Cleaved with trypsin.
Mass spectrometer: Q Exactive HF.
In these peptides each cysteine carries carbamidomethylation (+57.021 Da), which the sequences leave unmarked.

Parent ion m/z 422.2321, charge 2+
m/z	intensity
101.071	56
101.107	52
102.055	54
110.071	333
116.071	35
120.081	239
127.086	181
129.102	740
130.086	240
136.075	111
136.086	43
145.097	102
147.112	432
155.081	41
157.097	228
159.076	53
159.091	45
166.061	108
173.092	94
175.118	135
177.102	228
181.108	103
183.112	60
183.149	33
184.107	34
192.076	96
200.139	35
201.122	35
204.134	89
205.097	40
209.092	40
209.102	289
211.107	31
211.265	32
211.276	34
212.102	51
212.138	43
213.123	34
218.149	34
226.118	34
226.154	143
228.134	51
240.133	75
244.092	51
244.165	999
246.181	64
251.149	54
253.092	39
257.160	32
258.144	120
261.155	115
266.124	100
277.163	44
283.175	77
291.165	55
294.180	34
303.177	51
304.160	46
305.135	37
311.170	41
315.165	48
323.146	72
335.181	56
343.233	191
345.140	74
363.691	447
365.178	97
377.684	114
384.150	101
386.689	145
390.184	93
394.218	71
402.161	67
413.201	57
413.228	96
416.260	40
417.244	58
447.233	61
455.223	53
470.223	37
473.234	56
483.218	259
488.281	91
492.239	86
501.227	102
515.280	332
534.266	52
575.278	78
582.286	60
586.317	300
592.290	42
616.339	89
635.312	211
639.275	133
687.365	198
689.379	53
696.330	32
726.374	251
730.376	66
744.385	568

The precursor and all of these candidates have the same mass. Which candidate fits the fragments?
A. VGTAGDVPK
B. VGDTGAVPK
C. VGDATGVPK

Option A: VGTAGDVPK.

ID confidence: very high
Fragment matches: 101.11 is immonium K, 129.10 is a2, 130.09 is y1-NH3, 145.10 is int TA-CO, 147.11 is y1, 155.08 is int TA-H2O, 157.10 is b2, 159.08 is int GT, 173.09 is int TA, 226.15 is y2-H2O, 240.13 is b3-H2O, 244.09 is int AGD, 244.17 is y2, 258.14 is b3, 311.17 is b4-H2O, 335.18 is y7-H2O++, 343.23 is y3, 345.14 is int TAGD, 363.69 is y8-H2O++, 413.23 is precursor-H2O++, 473.23 is a6, 483.22 is b6-H2O, 501.23 is b6, 515.28 is y5, 582.29 is b7-H2O, 586.32 is y6, 687.37 is y7, 726.37 is y8-H2O, 744.39 is y8